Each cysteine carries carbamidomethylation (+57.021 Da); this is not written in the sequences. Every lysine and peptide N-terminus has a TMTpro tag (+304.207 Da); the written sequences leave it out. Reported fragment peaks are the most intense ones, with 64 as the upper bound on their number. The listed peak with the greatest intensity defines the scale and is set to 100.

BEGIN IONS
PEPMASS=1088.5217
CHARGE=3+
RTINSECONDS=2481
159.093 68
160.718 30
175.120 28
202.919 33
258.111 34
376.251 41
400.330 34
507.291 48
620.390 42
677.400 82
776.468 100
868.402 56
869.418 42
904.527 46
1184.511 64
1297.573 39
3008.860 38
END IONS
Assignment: AMLGVQEEDGSWSAVTLSNDHNAQNER with an M+1 precursor
ID confidence: 0.90
Close rivals: none found
Mods: only the fixed ones
Theoretical neutral mass: 3261.5281 Da
Explained intensity: 73%
Cleavages seen: 9 of 26
Assignments:
* 175.12 = y1+ +R
* 868.40 = y7+
* 1184.51 = y10+ +SND
* 1297.57 = y11+ +L
* 376.25 = b1+ +A
* 507.29 = b2+ +M
* 677.40 = b4+ +LG
* 776.47 = b5+ +V
* 904.53 = b6+ +Q
* 258.11 = internal QE
* 159.09 = imm. W

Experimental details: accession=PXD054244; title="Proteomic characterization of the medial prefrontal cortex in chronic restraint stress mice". The sample material stems from Mus musculus. Conditions of this sample: material: medial prefrontal cortex. Protease: trypsin. Mass spectrometer used: Orbitrap Fusion Lumos.